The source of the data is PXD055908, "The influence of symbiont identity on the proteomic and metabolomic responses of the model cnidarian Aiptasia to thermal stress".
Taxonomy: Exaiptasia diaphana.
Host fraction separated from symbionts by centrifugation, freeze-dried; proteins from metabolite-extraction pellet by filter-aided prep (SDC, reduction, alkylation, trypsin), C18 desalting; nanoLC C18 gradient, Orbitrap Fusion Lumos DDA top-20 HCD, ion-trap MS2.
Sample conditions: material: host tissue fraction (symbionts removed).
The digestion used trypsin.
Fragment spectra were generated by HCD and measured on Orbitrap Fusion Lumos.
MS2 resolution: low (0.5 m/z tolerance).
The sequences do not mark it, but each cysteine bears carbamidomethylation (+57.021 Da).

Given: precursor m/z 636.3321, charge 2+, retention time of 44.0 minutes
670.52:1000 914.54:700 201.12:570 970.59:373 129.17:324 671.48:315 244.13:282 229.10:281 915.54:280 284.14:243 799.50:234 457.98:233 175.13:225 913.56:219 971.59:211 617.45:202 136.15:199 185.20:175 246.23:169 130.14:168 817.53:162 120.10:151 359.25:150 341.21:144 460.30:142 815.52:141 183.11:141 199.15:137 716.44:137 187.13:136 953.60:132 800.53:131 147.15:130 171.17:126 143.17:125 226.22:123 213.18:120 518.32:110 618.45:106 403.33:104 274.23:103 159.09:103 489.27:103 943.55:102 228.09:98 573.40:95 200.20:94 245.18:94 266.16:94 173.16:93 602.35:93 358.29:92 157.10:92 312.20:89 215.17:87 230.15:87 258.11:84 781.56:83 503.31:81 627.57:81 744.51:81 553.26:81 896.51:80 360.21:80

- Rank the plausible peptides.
  1. [+42.0106]-ASTGNEPLTLAR (prob. 0.99)

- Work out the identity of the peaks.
  173.16 a(2) | 175.13 y(1) | 183.11 b(2)-H2O | 201.12 b(2) | 246.23 y(2) | 274.23 a(3) | 284.14 b(3)-H2O | 341.21 b(4)-H2O | 359.25 y(3) or b(4) | 460.30 y(4) | 573.40 y(5) | 602.35 b(6) | 627.57 prec-H2O^2 | 670.52 y(6) | 671.48 y(6)+i | 799.50 y(7) | 800.53 y(7)+i | 896.51 y(8)-NH3 or b(9)-NH3 | 913.56 y(8) | 970.59 y(9) | 971.59 y(9)+i

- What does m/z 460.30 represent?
  Ion y(4) is the peak at m/z 460.30: the last 4 residues (TLAR), charge 1+.

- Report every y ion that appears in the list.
  y1, y2, y4, y5, y6, y7, y8 and y9.

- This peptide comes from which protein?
  Protein lin-7 homolog (A0A913Y0U6), residues 2 to 13.